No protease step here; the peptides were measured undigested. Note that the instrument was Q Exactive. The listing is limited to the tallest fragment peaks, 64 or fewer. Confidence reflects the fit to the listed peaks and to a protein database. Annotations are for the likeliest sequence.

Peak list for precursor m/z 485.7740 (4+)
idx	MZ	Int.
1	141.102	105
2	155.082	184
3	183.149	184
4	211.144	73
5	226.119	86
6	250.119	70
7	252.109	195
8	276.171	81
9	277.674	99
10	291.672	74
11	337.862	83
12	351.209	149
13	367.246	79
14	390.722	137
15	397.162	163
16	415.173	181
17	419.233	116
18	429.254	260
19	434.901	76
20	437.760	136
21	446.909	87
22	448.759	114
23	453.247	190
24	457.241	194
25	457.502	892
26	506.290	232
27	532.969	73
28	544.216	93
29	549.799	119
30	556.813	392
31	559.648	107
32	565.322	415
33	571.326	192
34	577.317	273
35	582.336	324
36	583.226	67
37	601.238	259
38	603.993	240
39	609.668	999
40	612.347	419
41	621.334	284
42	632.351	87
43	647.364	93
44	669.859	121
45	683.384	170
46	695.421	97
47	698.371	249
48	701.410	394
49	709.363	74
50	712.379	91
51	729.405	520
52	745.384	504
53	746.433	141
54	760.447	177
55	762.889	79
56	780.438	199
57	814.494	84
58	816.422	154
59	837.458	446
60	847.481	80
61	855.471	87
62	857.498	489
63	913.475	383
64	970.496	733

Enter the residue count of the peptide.
The peptide is 17 residues long.

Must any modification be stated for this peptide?
No, none to report.

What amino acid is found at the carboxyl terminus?
The residue is aspartate (D).

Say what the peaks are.
y6 = 745.384 | y7 +A = 816.422 | y8 +P = 913.475 | y8++ = 457.241 | y9 +G = 970.496 | y10++ +K = 549.799 | y15+++ = 577.317 | y16+++ +P = 609.668 | y16++++ = 457.502 | b2 +LP = 211.144 | b6 = 695.421 | b14-H2O++ = 780.438 | a2 = 183.149 | precursor+++ = 647.364 | internal GPA = 226.119 | internal PLR = 367.246 | internal PLRSQ = 582.336 | internal PRETK = 612.347 | internal PLRSQF = 729.405

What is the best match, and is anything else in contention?
LPLRSQFKGPAPRETKD
Estimated confidence: 0.99